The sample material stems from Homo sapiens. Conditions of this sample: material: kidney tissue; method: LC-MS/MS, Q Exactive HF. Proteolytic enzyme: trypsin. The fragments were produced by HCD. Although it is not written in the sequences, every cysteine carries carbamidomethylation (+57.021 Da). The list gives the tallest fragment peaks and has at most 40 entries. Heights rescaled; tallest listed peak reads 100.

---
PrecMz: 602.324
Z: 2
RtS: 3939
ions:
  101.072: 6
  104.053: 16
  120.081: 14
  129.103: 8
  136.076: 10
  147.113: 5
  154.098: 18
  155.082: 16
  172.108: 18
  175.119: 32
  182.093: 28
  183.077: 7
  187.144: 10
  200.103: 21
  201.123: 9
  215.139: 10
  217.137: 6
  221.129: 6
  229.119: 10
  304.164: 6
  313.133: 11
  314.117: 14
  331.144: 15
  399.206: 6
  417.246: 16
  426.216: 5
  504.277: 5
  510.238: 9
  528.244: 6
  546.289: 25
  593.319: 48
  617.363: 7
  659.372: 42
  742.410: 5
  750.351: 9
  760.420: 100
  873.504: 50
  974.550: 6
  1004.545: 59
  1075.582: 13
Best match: QAMLTLELER
Match probability: 0.99
Could also be: none found
Bonds covered: 9 of 9
Source protein: TBC1 domain family member 1 (TBC1D1, Q86TI0)
Protein's organism: Homo sapiens
Measured neutral mass: 1202.633 Da
Residues whose order the peaks leave open: none
What each peak is: {"101.072": "a1", "104.053": "imm M", "172.108": "a2", "175.119": "y1", "182.093": "b2-H2O", "183.077": "b2-NH3", "187.144": "int(LT-CO)", "200.103": "b2", "215.139": "int(LT)", "304.164": "y2", "313.133": "b3-H2O", "314.117": "b3-NH3", "331.144": "b3", "417.246": "y3", "426.216": "b4-H2O", "528.244": "b5-NH3", "546.289": "y4", "593.319": "p-H2O 2+", "659.372": "y5", "742.410": "y6-H2O", "760.420": "y6", "873.504": "y7", "1004.545": "y8", "1075.582": "y9"}